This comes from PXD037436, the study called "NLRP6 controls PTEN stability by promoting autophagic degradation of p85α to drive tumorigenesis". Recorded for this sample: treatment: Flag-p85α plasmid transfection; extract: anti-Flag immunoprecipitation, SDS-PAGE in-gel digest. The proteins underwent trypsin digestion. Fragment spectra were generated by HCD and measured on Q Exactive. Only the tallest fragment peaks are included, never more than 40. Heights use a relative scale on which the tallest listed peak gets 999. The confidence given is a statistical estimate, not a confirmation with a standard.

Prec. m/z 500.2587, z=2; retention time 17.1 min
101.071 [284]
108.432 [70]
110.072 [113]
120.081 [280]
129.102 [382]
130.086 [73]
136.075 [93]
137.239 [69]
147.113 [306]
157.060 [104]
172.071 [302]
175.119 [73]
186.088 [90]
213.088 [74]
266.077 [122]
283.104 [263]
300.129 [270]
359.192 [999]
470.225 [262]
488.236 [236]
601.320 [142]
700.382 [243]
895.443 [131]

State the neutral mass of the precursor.
The neutral mass is 998.503 Da, from (m/z − 1.00728) × 2.

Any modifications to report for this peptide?
Negative.

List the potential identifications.
NGQVIEPDK
Confidence in the match: firm, 99%

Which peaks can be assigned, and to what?
- 101.071: imm Q
- 129.102: y1-H2O
- 130.086: y1-NH3
- 147.113: y1
- 172.071: b2
- 186.088: internal GQ
- 213.088: internal PD
- 283.104: b3-NH3
- 300.129: b3
- 359.192: y3
- 470.225: y4-H2O
- 488.236: y4
- 601.320: y5
- 700.382: y6